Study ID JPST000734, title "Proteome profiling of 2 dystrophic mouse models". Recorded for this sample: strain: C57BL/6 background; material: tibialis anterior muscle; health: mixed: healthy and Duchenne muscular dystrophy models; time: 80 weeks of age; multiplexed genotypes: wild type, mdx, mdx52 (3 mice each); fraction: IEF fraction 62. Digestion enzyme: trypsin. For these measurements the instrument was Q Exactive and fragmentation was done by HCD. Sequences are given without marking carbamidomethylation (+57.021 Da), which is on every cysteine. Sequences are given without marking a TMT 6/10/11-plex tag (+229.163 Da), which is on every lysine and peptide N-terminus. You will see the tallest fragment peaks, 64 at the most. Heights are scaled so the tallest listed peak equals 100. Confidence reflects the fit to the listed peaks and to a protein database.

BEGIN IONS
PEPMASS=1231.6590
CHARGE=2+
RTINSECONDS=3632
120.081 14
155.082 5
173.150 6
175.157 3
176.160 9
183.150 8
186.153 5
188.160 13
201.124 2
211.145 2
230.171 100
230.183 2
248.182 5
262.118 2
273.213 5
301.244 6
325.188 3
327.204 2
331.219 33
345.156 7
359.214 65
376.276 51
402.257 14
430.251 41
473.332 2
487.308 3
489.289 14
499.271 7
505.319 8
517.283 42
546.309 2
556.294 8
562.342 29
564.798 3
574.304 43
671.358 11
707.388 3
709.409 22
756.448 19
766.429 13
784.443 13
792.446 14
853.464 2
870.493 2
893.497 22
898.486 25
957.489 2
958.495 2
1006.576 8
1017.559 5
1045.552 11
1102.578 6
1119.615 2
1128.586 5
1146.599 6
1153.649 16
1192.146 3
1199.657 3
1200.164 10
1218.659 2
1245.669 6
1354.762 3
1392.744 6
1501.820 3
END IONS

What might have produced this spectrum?
EASGPINFTVFLTM[Oxidation]FGEK
Match confidence: 99%

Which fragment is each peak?
imm(F) = 120.081 | int. GP = 155.082 | int. PI-CO = 183.150 | int. TV = 201.124 | int. PI = 211.145 | cleaved tag = 230.171 | int. NF = 262.118 | int. PIN = 325.188 | a1 = 331.219 | b1 = 359.214 | y1 = 376.276 | a2 = 402.257 | b2 = 430.251 | y2-H2O = 487.308 | a3 = 489.289 | b3-H2O = 499.271 | y2 = 505.319 | b3 = 517.283 | a4 = 546.309 | b4-H2O = 556.294 | y3 = 562.342 | b4 = 574.304 | b5 = 671.358 | y4 = 709.409 | a6 = 756.448 | b6-H2O = 766.429 | b6 = 784.443 | y5-CH4SO = 792.446 | a7 = 870.493 | y6-CH4SO = 893.497 | b7 = 898.486 | y6 = 957.489 | y6 M+1 = 958.495 | y7-CH4SO = 1006.576 | a8 = 1017.559 | b8 = 1045.552 | b9-H2O = 1128.586 | b9 = 1146.599 | y8-CH4SO = 1153.649 | prec-CH4SO++ = 1199.657 | b10 = 1245.669 | b11 = 1392.744